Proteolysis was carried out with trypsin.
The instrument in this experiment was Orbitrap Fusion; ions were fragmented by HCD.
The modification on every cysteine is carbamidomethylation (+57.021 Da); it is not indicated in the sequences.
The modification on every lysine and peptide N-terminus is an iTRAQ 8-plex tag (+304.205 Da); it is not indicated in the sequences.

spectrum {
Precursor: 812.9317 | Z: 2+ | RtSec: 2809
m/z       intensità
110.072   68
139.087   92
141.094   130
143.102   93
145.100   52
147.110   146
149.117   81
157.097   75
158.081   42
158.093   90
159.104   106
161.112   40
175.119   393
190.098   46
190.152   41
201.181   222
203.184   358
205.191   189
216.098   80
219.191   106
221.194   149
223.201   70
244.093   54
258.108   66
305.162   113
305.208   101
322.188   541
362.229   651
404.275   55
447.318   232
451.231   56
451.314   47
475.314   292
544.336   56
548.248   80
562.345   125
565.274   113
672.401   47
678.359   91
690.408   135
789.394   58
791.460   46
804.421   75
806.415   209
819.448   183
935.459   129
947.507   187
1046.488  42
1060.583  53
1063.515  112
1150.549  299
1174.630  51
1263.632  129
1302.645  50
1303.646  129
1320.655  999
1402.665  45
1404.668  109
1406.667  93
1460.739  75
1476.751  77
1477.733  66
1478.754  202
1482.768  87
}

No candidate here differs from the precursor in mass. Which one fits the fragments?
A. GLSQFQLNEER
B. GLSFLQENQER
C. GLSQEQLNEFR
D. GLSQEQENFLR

Answer: C

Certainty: 0.99
Peaks accounted for: b1 (362.23) | y2 (322.19) | y1 (175.12) | y9 (1150.55) | b2 (475.31) | a2 (447.32) | y6 (806.42) | b6 (947.51) | b5 (819.45) | b4 (690.41) | y10 (1263.63) | y7 (935.46) | b3 (562.35) | y2-NH3 (305.16) | y4 (565.27) | y8 (1063.52) | y5 (678.36) | y1-NH3 (158.09) | y4-NH3 (548.25) | int SQ (216.10) | precursor-NH3++ (804.42) | int QE (258.11) | y6-NH3 (789.39) | y3 (451.23) | b3-H2O (544.34) | int NE (244.09) | b7 (1060.58) | b8 (1174.63) | b4-H2O (672.40) | a5 (791.46) | y8-NH3 (1046.49)